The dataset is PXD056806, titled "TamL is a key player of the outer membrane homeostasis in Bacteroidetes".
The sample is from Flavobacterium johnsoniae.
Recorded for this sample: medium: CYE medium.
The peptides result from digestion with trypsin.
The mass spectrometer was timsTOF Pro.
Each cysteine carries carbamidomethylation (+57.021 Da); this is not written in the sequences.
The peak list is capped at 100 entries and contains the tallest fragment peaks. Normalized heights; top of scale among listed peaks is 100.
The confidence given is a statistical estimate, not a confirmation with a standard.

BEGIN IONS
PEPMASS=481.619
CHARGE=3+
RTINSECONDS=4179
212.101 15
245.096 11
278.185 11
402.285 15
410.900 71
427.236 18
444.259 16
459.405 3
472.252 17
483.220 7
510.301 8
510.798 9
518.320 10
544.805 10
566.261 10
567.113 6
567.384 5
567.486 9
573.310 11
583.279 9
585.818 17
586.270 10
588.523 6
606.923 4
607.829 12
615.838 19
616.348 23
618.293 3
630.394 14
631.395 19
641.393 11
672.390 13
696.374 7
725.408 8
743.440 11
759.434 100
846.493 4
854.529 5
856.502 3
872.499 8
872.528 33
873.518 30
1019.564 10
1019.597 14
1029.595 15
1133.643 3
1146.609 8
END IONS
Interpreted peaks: 402.285 (y3+), 630.394 (y5+), 759.434 (y6+), 872.528 (y7+), 1019.597 (y8+), 510.301 (y8++), 1133.643 (y9+), 615.838 (y10++), 410.900 (y10+++), 672.390 (y11++), 854.529 (y7-H2O+), 510.798 (y8++ iso1)
Interpretation: VIPNFIELDKVR [99%]
Monoisotopic mass: 1441.8293 Da
Intensity explained: 45%
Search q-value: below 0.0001
Protein match: N-acetyl-alpha-D-glucosaminyl L-malate synthase BshA (SAMN05444388_10250, A0A1M5IEC5)
Position in protein: 171-182
Species: Flavobacterium johnsoniae
Precursor neutral mass: 1441.835 Da
Order not shown by the fragments: L8-D9, K10-R12